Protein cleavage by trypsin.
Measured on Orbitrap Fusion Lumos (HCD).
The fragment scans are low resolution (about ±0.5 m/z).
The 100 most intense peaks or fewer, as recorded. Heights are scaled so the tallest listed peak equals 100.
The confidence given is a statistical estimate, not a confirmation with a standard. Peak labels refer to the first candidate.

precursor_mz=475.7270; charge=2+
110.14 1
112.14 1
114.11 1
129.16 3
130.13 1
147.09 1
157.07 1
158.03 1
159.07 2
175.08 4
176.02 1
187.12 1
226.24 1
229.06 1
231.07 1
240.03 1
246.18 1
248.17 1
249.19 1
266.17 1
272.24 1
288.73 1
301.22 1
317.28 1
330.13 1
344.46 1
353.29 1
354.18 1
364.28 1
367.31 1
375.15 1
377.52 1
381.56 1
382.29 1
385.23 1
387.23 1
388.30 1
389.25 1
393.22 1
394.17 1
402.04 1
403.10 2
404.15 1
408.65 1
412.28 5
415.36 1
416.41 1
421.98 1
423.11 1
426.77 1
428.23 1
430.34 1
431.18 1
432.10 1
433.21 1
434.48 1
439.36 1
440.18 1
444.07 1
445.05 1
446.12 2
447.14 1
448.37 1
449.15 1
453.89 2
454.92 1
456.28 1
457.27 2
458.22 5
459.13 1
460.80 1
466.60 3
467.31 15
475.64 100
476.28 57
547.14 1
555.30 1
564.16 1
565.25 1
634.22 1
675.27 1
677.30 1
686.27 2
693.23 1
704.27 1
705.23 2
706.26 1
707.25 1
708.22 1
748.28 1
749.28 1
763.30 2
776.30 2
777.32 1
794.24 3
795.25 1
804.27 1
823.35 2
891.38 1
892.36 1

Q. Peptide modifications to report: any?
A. Yes. To report: carbamidomethylation on C4.

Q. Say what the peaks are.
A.
mz,ion
175.08,y1
129.16,a1
466.60,prec-H2O^2
794.24,y7
776.30,b7
705.23,b6
748.28,a7
777.32,b7 isotope
693.23,y6
158.03,y1-NH3
564.16,y5
229.06,y2-NH3
246.18,y2
157.07,y1-H2O
634.22,b5
795.25,y7 isotope
706.26,b6 isotope
675.27,y6-H2O
240.03,b2-H2O
565.25,y5 isotope

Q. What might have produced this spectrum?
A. RTEC[+57.0215]SAAR - very high

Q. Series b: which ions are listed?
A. b5, b6 and b7.